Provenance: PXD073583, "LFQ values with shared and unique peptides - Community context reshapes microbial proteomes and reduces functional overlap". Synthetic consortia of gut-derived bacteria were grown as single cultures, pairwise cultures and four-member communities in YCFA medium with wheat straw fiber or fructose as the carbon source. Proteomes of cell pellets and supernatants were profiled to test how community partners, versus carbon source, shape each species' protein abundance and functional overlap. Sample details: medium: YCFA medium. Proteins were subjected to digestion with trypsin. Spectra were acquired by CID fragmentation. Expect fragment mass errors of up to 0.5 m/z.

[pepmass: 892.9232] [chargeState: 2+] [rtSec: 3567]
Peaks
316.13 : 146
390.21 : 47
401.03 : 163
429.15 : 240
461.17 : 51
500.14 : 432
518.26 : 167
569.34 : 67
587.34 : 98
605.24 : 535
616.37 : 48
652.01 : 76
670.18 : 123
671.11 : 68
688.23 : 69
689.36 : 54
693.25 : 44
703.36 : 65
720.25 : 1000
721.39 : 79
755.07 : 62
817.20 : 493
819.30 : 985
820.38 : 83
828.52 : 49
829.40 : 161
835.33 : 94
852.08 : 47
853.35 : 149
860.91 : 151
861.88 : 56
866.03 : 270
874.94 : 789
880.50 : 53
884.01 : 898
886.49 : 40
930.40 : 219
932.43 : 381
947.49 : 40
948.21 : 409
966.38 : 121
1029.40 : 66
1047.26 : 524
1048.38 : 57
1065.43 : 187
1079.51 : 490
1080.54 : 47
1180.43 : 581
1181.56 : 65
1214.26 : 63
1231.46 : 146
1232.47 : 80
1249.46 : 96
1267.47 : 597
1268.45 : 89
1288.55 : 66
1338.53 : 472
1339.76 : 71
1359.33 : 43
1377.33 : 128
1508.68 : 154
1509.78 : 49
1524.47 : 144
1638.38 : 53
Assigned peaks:
390.21  y3
461.17  y4
605.24  y6
720.25  y7
819.30  y8
932.43  y9
1079.51  y10
1180.43  y11
1338.53  y13
670.18  y13²⁺
1508.68  y15
755.07  y15²⁺
828.52  y16²⁺
853.35  b8
966.38  b9
1065.43  b10
703.36  y7-NH3
401.03  y8-H2O²⁺
316.13  b3-H2O
429.15  b4-H2O
500.14  b5-H2O
688.23  b7-H2O
835.33  b8-H2O
518.26  y5 or b5
587.34  y6-H2O or b6-H2O
1249.46  b12-H2O or y12-H2O
1267.47  y12 or b12
884.01  parent-H2O²⁺
721.39  y7 isotope
820.38  y8 isotope
1080.54  y10 isotope
1181.56  y11 isotope
1509.78  y15 isotope
Leading candidate: EM(+15.99)GLASTFIVDSGAENK, high, 99%
Mass error: +1.1 ppm
Backbone bonds with an ion: 11 of 16
Protein match: Leucyl aminopeptidase (Aminopeptidase T) (SAMN02745229_00281, A0A1M5QEV9)
Location: 267-283
Stretches of unproven order: G3-L4, A5-S6, S12-G13, E15-K17